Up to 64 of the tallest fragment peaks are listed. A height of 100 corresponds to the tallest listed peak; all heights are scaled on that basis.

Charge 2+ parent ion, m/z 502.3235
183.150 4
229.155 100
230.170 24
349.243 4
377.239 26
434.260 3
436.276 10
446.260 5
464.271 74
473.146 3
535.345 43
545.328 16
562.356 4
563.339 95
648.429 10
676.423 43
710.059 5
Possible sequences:
- [+229.1629]-FSVLVPL | 0.98
Modifications: a TMT 6/10/11-plex tag on the N-terminus
Elemental formula: C47[13C]4H83N8[15N]O11
Theoretical neutral mass: 1002.6317 Da
Precursor error: +0.8 ppm
Backbone bonds with an ion: 5 of 6
Termini: one end was not made by the enzyme
Marked peaks: {"y2": 229.155, "b1": 377.239, "b2": 464.271, "b3": 563.339, "b4": 676.423, "b2-H2O": 446.260, "b3-H2O": 545.328, "a1": 349.243, "a2": 436.276, "a3": 535.345, "a4": 648.429, "whole tag": 230.170}

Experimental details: The sample analysed here came from Mus musculus. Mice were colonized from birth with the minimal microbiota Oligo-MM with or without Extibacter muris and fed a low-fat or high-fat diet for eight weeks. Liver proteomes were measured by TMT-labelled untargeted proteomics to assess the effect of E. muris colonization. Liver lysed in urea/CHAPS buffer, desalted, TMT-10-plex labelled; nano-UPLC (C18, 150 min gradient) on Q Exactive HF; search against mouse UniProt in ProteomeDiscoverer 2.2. The protease used was trypsin. These spectra were measured on Q Exactive HF.